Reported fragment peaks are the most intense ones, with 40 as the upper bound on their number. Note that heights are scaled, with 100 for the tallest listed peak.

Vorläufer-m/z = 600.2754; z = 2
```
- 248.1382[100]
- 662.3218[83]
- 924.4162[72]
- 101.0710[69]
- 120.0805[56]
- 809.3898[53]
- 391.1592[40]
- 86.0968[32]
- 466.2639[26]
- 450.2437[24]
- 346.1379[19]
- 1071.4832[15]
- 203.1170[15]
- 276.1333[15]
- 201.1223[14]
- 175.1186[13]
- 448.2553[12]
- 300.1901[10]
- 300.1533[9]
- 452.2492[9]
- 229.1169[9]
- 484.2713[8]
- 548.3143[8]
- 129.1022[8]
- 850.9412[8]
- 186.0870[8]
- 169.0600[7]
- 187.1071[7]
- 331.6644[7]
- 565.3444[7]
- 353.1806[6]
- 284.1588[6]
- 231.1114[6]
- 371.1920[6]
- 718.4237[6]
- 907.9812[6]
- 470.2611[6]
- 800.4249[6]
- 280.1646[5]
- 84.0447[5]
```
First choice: (+57.02)-AFDFPDQFR
Posterior probability: 85%
Modifications: carbamidomethylation on the N-terminus
Formula: C56H74N14O16
Monoisotopic mass: 1198.5407 Da
Matched intensity: 67%
Backbone bonds with an ion: 6 of 8
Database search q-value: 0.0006
Measured neutral mass: 1198.536 Da
Order taken from the database: P5-D6, Q7-F8
Fragment matches:
```
- 248.1382[100] a2+
- 662.3218[83] y5+
- 924.4162[72] y7+
- 101.0710[69] a1+
- 120.0805[56] imm(F)
- 809.3898[53] y6+
- 391.1592[40] b3+
- 86.0968[32] ?
- 466.2639[26] ?
- 450.2437[24] y3+
- 346.1379[19] ?
- 1071.4832[15] y8+
- 203.1170[15] ?
- 276.1333[15] b2+
- 201.1223[14] ?
- 175.1186[13] y1+
- 448.2553[12] ?
- 300.1901[10] ?
- 300.1533[9] ?
- 452.2492[9] ?
- 229.1169[9] ?
- 484.2713[8] ?
- 548.3143[8] ?
- 129.1022[8] ?
- 850.9412[8] ?
- 186.0870[8] ?
- 169.0600[7] ?
- 187.1071[7] ?
- 331.6644[7] y5++
- 565.3444[7] ?
- 353.1806[6] ?
- 284.1588[6] ?
- 231.1114[6] ?
- 371.1920[6] ?
- 718.4237[6] ?
- 907.9812[6] ?
- 470.2611[6] ?
- 800.4249[6] ?
- 280.1646[5] ?
- 84.0447[5] imm(Q-NH3)
```

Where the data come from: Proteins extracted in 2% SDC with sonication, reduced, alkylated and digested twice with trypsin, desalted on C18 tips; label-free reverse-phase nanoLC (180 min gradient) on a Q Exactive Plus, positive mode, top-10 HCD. Recorded for this sample: organism: Synechococcus; treatment: cyanophage infection. Cleavage enzyme: trypsin. Ion dissociation was performed by HCD.